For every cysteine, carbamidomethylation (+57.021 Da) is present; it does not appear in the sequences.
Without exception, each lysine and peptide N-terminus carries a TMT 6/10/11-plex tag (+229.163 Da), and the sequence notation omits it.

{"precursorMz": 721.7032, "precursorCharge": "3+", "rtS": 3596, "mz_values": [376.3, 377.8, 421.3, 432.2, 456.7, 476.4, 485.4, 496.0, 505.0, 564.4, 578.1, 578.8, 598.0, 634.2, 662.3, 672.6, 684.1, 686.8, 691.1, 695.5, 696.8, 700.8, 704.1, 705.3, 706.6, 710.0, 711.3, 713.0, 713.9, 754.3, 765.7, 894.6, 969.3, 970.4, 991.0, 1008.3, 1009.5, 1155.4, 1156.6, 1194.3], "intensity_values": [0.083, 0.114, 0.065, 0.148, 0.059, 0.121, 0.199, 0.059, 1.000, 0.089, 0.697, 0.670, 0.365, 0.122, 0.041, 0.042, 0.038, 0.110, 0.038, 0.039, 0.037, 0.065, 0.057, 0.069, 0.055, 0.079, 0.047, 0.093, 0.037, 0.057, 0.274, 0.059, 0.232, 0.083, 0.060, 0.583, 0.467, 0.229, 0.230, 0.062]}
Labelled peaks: y1 at 376.3; b5++ at 377.8; b2 at 432.2; b7-H2O++ at 476.4; b7++ at 485.4; y2 at 505.0; b8++ at 578.1; y7++ at 598.0; y3 at 634.2; y9++ at 705.3; b5 at 754.3; b11++ at 765.7; b13++ at 894.6; b7 at 969.3; b7 iso1 at 970.4; y6 at 1008.3; y6 iso1 at 1009.5; b8 at 1155.4; y7 at 1194.3
Peptide matches:
* MAPPQSQWPNYEEK, almost certain, 99%
Formula: C92[13C]8H149N21[15N]2O28S; Calculated mass: 2162.0872 Da; Precursor mass error: +0.3 ppm; Intensity explained: 71%; Bonds covered: 7 of 13; Protein match: Afadin (Afdn, Q9QZQ1); Neutral mass: 2162.088 Da; Order not shown by the fragments: M1-A2, P3-Q5, S6-Q7, P9-Y11

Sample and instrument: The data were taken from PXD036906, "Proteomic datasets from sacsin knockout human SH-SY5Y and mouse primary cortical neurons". Species of origin: Mus musculus. The proteins were cleaved with trypsin. Fragmentation method: CID. Fragment m/z values are accurate only to about 0.5.